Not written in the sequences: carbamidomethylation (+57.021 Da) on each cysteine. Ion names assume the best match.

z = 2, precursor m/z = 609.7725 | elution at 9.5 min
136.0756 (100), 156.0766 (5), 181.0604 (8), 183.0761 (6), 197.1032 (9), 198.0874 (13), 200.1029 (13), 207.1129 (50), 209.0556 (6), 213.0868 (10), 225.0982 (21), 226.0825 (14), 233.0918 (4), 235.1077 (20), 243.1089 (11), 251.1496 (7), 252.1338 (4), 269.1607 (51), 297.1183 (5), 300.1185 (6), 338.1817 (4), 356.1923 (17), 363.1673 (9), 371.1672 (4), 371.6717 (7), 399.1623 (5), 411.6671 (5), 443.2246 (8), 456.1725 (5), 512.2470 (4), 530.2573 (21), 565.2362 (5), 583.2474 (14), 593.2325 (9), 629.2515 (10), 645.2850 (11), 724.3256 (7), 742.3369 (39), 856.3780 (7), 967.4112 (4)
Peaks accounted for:
- 136.0756: imm(Y)
- 197.1032: int. SH-CO
- 200.1029: int. AQ
- 207.1129: a2
- 213.0868: int. PD
- 225.0982: int. SH
- 235.1077: b2
- 243.1089: int. QN
- 251.1496: y2-H2O
- 269.1607: y2
- 300.1185: int. PDS
- 338.1817: y3-H2O
- 356.1923: y3
- 363.1673: b3
- 371.6717: y7++
- 399.1623: int. SSSH
- 443.2246: y4
- 512.2470: y5-H2O
- 530.2573: y5
- 645.2850: y6
- 724.3256: y7-H2O
- 742.3369: y7
- 856.3780: y8
- 967.4112: y9-NH3
Proposed peptide: YAQNPDSSSHL, 0.99
PTMs: none
Error: -0.7 ppm
Intensity explained: 79%
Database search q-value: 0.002
Precursor neutral mass: 1217.530 Da
Order not fixed by the main ion series: Y1-A2, H10-L11

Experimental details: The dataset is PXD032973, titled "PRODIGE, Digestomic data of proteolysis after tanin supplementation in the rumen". Sample species: Medicago x varia. The experiment did not involve protease digestion of the sample.